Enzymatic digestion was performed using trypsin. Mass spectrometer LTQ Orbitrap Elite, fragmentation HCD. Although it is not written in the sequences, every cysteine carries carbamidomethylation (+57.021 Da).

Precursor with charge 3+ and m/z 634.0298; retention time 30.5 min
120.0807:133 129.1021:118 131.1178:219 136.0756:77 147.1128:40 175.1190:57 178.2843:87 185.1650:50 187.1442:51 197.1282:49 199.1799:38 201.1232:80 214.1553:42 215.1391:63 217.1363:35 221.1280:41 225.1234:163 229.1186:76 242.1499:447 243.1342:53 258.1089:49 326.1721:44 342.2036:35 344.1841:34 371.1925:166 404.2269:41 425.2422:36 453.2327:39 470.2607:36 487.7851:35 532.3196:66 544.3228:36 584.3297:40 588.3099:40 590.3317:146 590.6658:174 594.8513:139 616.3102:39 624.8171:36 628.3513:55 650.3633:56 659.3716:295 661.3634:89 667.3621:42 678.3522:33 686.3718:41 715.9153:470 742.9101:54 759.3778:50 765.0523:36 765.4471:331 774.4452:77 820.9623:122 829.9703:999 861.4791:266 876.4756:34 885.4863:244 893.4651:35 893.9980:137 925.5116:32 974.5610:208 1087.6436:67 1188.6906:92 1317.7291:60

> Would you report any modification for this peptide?
No modification to report.

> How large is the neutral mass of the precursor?
Mass (neutral) 1899.068 Da, computed as (m/z − 1.00728) × 3.

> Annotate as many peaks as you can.
175.1190 → y1
404.2269 → y3
532.3196 → y4
661.3634 → y5
774.4452 → y6
861.4791 → y7
974.5610 → y8
487.7851 → y8++
1087.6436 → y9
544.3228 → y9++
1188.6906 → y10
594.8513 → y10++
1317.7291 → y11
659.3716 → y11++
715.9153 → y12++
765.4471 → y13++
829.9703 → y14++
893.9980 → y15++
242.1499 → b2
371.1925 → b3
470.2607 → b4
650.3633 → y11-H2O++
820.9623 → y14-H2O++
885.4863 → y15-NH3++
225.1234 → b2-NH3
453.2327 → b4-NH3
214.1553 → a2
628.3513 → prec-NH3+++
187.1442 → int(TL-CO)
197.1282 → int(TL-H2O)
201.1232 → int(LS)
215.1391 → int(TL)
229.1186 → int(EV)
243.1342 → int(IE)
258.1089 → int(QE)
326.1721 → int(IET-H2O)
342.2036 → int(EVI)
344.1841 → int(IET)

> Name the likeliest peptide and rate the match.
{"LQEVIETLLSLEKQTR": "high, 99%"}

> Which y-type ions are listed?
y1, y3, y4, y5, y6, y7, y8, y9, y10, y11, y12, y13, y14 and y15.

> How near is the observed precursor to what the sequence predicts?
The expected m/z is 634.0298, making the error -0.1 ppm.

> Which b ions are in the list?
b2, b3 and b4.

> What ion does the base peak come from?
m/z 829.9703, ion y14++, the last 14 residues (EVIETLLSLEKQTR), charge 2+.